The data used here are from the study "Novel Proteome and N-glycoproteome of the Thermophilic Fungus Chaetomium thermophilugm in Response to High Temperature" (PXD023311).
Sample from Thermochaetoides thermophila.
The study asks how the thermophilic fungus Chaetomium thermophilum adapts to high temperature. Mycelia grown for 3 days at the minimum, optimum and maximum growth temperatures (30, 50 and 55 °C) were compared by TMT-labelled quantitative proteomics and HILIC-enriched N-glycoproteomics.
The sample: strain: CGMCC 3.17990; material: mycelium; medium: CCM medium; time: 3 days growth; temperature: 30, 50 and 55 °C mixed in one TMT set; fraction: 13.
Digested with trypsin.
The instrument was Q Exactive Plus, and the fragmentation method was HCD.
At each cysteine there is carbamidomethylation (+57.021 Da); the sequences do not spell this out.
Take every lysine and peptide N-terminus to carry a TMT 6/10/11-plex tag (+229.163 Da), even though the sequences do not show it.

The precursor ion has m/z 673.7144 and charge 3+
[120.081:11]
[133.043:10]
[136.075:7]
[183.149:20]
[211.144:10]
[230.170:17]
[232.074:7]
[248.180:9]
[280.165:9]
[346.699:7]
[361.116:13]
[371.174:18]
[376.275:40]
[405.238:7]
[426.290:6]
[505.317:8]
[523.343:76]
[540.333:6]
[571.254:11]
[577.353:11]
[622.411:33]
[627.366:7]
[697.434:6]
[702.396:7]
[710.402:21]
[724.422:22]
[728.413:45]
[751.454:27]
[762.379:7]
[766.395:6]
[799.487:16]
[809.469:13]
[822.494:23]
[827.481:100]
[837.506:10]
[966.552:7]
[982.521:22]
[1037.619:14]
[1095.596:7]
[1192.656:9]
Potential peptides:
- PVNSTVPICAEVFK (very high)
Chemical formula: C86[13C]8H153N19[15N]2O25S; Calculated mass: 2018.1276 Da; Precursor error: -3.1 ppm; Protein's organism: Chaetomium thermophilum; Specificity: one end was not made by the enzyme
Annotation: 120.081 [F immonium], 133.043 [C(cam) immonium], 183.149 [int PI-CO], 211.144 [int PI], 230.170 [tag ion], 232.074 [int CA], 361.116 [int CAE], 371.174 [int PIC], 376.275 [y1], 426.290 [b2], 523.343 [y2], 540.333 [b3], 571.254 [int PICAE], 622.411 [y3], 627.366 [b4], 710.402 [b5-H2O], 728.413 [b5], 751.454 [y4], 799.487 [a6], 809.469 [b6-H2O], 822.494 [y5], 827.481 [b6], 982.521 [y6], 1037.619 [b8], 1095.596 [y7], 1192.656 [y8]